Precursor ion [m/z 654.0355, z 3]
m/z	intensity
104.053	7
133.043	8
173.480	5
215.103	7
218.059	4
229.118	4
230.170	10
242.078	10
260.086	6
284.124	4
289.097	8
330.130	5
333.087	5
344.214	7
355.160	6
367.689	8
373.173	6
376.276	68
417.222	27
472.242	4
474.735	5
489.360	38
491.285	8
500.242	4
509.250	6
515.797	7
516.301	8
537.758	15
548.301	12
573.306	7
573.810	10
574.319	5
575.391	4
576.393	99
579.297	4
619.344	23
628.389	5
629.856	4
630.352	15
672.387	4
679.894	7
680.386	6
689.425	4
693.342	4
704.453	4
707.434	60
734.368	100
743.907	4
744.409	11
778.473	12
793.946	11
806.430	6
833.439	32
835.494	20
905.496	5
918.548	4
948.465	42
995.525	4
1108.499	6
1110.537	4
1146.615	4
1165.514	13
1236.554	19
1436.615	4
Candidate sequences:
  (+229.16)-GYDQIVHDVSLQK(+229.16)	good, 85%
  (+229.16)-GYDQIVHDVSQLK(+229.16)	speculative, 5%
Two adjacent residues could be the other way round.
Precursor error: +0.8 ppm | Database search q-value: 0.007 | Source protein: 1-deoxy-D-xylulose-5-phosphate synthase (dxs, O81954) | Protein's organism: Chlamydomonas reinhardtii | Measured neutral mass: 1959.085 Da | Residues the ladder does not order: G1-Q4, S10-Q12
Marked peaks for the first candidate: 376.276: y1, 230.170: cleaved tag, 344.214: y4-NH3 2+, 806.430: b5, 905.496: b6, 704.453: y4, 579.297: b8 2+, 918.548: y6, 693.342: b4

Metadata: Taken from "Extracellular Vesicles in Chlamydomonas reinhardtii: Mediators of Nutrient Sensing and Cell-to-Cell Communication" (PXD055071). Biological source: Chlamydomonas reinhardtii. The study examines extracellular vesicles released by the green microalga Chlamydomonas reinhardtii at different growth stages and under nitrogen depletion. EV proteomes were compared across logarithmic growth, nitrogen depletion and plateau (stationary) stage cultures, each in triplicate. Conditions of this sample: material: extracellular vesicles from culture medium. Peptides were generated by digestion with trypsin. Fragmentation by HCD; spectra measured on Orbitrap Fusion.